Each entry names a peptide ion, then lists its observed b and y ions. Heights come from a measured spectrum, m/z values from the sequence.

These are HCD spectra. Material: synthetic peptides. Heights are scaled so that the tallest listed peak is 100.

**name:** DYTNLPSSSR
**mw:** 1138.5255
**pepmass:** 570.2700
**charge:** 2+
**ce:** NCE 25
279.098; 16 [b2]
349.183; 1 [y3]
380.145; 7 [b3]
431.225; 6 [y8++]
436.215; 3 [y4]
494.188; 7 [b4]
533.268; 100 [y5]
607.272; 19 [b5]
646.352; 12 [y6]
760.395; 15 [y7]
861.442; 16 [y8]
$$$$

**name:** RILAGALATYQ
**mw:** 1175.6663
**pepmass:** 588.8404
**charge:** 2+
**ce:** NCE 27
147.076; 100 [y1]
270.192; 2 [b2]
291.690; 1 [b6++]
310.140; 78 [y2]
348.232; 10 [b7++]
383.277; 5 [b3]
383.750; 14 [b8++]
411.187; 15 [y3]
434.274; 16 [b9++]
454.314; 5 [b4]
482.225; 8 [y4]
511.335; 3 [b5]
582.372; 22 [b6]
595.309; 3 [y5]
695.456; 31 [b7]
766.493; 49 [b8]
867.541; 66 [b9]
1030.604; 50 [b10]
$$$$

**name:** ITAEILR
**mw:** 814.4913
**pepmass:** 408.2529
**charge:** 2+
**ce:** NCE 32
175.119; 17 [y1]
215.139; 16 [b2]
288.203; 5 [y2]
401.287; 21 [y3]
415.219; 4 [b4]
528.303; 1 [b5]
530.330; 21 [y4]
601.367; 98 [y5]
702.414; 100 [y6]
$$$$

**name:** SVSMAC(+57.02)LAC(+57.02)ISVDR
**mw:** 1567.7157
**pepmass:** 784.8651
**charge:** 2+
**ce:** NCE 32
175.119; 82 [y1]
187.108; 38 [b2]
274.140; 38 [b3]
290.146; 20 [y2]
389.214; 18 [y3]
476.246; 48 [y4]
589.330; 24 [y5]
749.361; 59 [y6]
820.398; 100 [y7]
933.482; 48 [y8]
1093.513; 88 [y9]
1164.550; 74 [y10]
1295.590; 12 [y11]
1382.623; 27 [y12]
$$$$

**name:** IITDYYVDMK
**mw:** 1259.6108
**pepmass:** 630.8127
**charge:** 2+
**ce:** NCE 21
227.175; 45 [b2]
278.153; 5 [y2]
328.223; 5 [b3]
393.180; 3 [y3]
443.250; 2 [b4]
492.249; 2 [y4]
517.729; 5 [y8++]
574.271; 3 [y9++]
606.313; 2 [b5]
655.312; 5 [y5]
818.375; 6 [y6]
933.402; 10 [y7]
983.472; 1 [b8]
1034.450; 100 [y8]
1147.534; 6 [y9]
$$$$

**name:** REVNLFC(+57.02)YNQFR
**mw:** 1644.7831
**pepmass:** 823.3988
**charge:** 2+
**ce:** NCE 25
175.119; 100 [y1]
286.151; 26 [b2]
322.187; 12 [y2]
385.219; 13 [b3]
450.246; 12 [y3]
460.226; 7 [b7++]
499.262; 19 [b4]
598.779; 7 [b9++]
612.346; 44 [b5]
662.809; 27 [b10++]
727.352; 16 [y5]
736.343; 8 [b11++]
759.415; 48 [b6]
887.383; 21 [y6]
919.445; 32 [b7]
1034.451; 27 [y7]
1082.509; 19 [b8]
1147.535; 9 [y8]
1196.552; 21 [b9]
1261.578; 13 [y9]
1324.610; 27 [b10]
1360.647; 18 [y10]
1471.679; 46 [b11]
1489.689; 34 [y11]
$$$$

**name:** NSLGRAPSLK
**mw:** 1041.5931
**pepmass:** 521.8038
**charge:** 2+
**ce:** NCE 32
147.113; 97 [y1]
202.082; 60 [b2]
260.197; 28 [y2]
300.167; 3 [b6++]
315.166; 18 [b3]
347.229; 7 [y3]
348.693; 1 [b7++]
364.724; 4 [y7++]
372.188; 1 [b4]
392.209; 7 [b8++]
421.266; 32 [y8++]
444.282; 17 [y4]
448.751; 3 [b9++]
464.782; 67 [y9++]
515.319; 11 [y5]
528.289; 14 [b5]
599.326; 21 [b6]
671.420; 4 [y6]
728.441; 100 [y7]
783.411; 66 [b8]
841.525; 68 [y8]
896.495; 82 [b9]
928.557; 17 [y9]
$$$$

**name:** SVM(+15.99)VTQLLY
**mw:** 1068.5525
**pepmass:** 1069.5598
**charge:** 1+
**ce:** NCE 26
334.143; 28 [b3]
408.249; 2 [y3]
433.212; 25 [b4]
534.259; 23 [b5]
536.308; 7 [y4]
637.356; 7 [y5]
662.318; 25 [b6]
775.402; 100 [b7]
883.459; 3 [y7]
888.486; 47 [b8]
$$$$

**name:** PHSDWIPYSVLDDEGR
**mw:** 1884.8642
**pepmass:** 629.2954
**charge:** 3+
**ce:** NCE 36
175.119; 15 [y1]
232.140; 33 [y2]
235.119; 49 [b2]
322.151; 8 [b3]
361.183; 69 [y3]
368.674; 2 [b6++]
417.201; 6 [b7++]
437.178; 41 [b4]
476.210; 55 [y4]
575.772; 5 [y10++]
591.237; 80 [y5]
623.257; 73 [b5]
704.321; 98 [y6]
736.341; 98 [b6]
803.389; 32 [y7]
890.421; 100 [y8]
996.457; 3 [b8]
1053.485; 35 [y9]
1083.489; 6 [b9]
1150.537; 40 [y10]
$$$$

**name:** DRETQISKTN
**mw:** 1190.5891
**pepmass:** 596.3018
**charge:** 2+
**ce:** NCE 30
133.061; 11 [y1]
234.108; 55 [y2]
362.203; 20 [y3]
449.235; 26 [y4]
530.275; 100 [b9++]
538.788; 38 [y9++]
630.284; 25 [b5]
743.368; 70 [b6]
830.400; 63 [b7]
958.495; 74 [b8]
$$$$

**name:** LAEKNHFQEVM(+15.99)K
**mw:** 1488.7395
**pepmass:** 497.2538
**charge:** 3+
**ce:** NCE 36
147.113; 65 [y1]
185.128; 76 [b2]
294.148; 100 [y2]
314.171; 6 [b3]
347.188; 8 [b6++]
393.217; 34 [y3]
420.722; 5 [b7++]
467.726; 11 [y7++]
484.751; 22 [b8++]
522.259; 24 [y4]
524.748; 14 [y8++]
549.272; 34 [b9++]
556.309; 9 [b5]
588.795; 20 [y9++]
598.807; 5 [b10++]
650.318; 26 [y5]
653.316; 17 [y10++]
688.835; 36 [y11++]
693.368; 28 [b6]
797.386; 33 [y6]
840.436; 6 [b7]
934.445; 18 [y7]
1048.488; 15 [y8]
1097.537; 5 [b9]
$$$$